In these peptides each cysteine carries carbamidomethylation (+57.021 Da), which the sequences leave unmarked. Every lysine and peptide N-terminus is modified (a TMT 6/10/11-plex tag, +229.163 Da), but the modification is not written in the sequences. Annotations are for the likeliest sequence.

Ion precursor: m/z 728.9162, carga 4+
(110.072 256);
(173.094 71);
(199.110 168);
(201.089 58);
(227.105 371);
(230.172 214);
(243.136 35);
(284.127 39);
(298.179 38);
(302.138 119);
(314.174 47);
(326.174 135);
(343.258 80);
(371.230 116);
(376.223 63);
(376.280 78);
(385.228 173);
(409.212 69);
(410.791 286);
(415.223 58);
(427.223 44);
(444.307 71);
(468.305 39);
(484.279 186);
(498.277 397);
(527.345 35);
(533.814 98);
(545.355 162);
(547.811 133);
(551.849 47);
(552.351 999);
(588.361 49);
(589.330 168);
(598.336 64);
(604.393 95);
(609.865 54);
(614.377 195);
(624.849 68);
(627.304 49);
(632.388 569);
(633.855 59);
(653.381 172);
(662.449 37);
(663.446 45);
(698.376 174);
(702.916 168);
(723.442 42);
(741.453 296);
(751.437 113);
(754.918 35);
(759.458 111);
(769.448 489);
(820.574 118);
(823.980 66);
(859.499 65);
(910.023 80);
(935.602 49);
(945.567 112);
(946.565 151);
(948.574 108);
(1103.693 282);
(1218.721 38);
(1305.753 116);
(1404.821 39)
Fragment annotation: 552.35 -> y6++ | 632.39 -> b4 | 769.45 -> b5 | 498.28 -> b7++ | 227.11 -> internal PQ[Deamidated] | 741.45 -> a5 | 410.79 -> y3++ | 1103.69 -> y6 | 110.07 -> imm. H | 230.17 -> whole tag | 614.38 -> b4-H2O | 698.38 -> b11++ | 385.23 -> b5++ | 653.38 -> y8++ | 199.11 -> internal PQ[Deamidated]-CO | 702.92 -> y9++ | 589.33 -> b9-H2O++ | 545.36 -> b3 | 326.17 -> internal PQ[Deamidated]V | 547.81 -> b8++ | 302.14 -> internal TAE | 820.57 -> y3 | 1305.75 -> y8 | 751.44 -> b5-H2O | 759.46 -> y10++ | 604.39 -> a4 | 343.26 -> b1 | 910.02 -> y13++ | 376.28 -> y1 | 173.09 -> internal TA | 444.31 -> b2 | 624.85 -> b10-H2O++ | 823.98 -> y11++ | 859.50 -> y12++ | 598.34 -> b9++ | 376.22 -> b5-H2O++ | 633.86 -> b10++ | 415.22 -> internal TAEL | 201.09 -> internal AE | 609.87 -> y7++ | 627.30 -> internal PQ[Deamidated]VTAE | 935.60 -> y4 | 314.17 -> internal AEL | 427.22 -> internal PQ[Deamidated]VT | 1404.82 -> y9 | 284.13 -> internal DPA | 468.31 -> y4++ | 1218.72 -> y7 | 243.14 -> internal EL | 754.92 -> b12++ | 527.35 -> b3-H2O
Likeliest peptide: LTTSHPQ[Deamidated]VTAELVSDPADSKK
Conf.: 0.95
Modifications: deamidation on Q7; Elemental formula: C119[13C]12H217N28[15N]3O42; Monoisotopic mass: 2911.6111 Da; Share of listed intensity explained: 88%; Cleavages seen: 17 of 20; Species: Desulfitobacterium hafniense

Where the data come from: The material is from Desulfitobacterium hafniense DCB-2. Recorded for this sample: strain: DCB-2; material: cells; extract: OFF-Gel peptide fraction; fraction: 01. Protein digestion was performed with trypsin. Fragment spectra were generated by HCD and measured on Orbitrap Fusion Lumos.